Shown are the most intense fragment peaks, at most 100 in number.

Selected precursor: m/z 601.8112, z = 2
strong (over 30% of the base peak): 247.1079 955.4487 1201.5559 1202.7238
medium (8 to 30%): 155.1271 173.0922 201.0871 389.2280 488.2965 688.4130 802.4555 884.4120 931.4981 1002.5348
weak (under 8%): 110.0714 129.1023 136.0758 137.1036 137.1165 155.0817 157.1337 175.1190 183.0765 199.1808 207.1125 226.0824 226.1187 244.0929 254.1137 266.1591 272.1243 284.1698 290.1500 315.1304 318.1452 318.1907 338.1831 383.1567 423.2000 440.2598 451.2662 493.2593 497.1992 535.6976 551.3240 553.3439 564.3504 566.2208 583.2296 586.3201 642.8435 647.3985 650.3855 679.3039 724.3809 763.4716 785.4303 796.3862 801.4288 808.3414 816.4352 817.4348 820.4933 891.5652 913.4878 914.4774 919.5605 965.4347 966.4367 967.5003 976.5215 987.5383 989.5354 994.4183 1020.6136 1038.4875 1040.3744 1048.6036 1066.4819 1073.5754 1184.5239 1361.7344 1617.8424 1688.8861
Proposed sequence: EAAENSLVAYK[+8.0142], 0.99
PTMs: a heavy SILAC label on K11
Elemental formula: C46[13C]6H83N11[15N]2O19
Calculated monoisotopic mass: 1201.6070 Da
Cleavages seen: 9 of 10
Protein's organism: Homo sapiens
Neutral mass: 1201.608 Da
Residues whose order the peaks leave open: S6-L7
Fragment annotation: y7 at 802.4555, y9 at 1002.5348, y3 at 389.2280, b2 at 201.0871, y8 at 931.4981, y6 at 688.4130, a2 at 173.0922, y1 at 155.1271, y4 at 488.2965, y2 at 318.1907, b2-H2O at 183.0765, y7-NH3 at 785.4303, immonium Y at 136.0758, y8-H2O at 913.4878, y8-NH3 at 914.4774, y1-H2O at 137.1165, b3-H2O at 254.1137, b4-H2O at 383.1567, b3 at 272.1243, b8-H2O at 796.3862, b5-H2O at 497.1992, y10 at 1073.5754, internal AEN at 315.1304, y9-NH3^2 at 493.2593

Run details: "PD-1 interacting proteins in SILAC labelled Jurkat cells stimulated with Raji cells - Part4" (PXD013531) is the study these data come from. The sample comes from Homo sapiens. Conditions of this sample: strain: Jurkat T cells with heavy-labelled Raji B cells; material: PD-1-OST affinity-purified complexes from cell lysate; extract: Strep-Tactin affinity purification. The digesting enzyme was trypsin. Instrument for these spectra: Orbitrap Fusion Lumos. These are deconvoluted peaks, so an ion of higher charge, the precursor included, can appear at its 1+ m/z.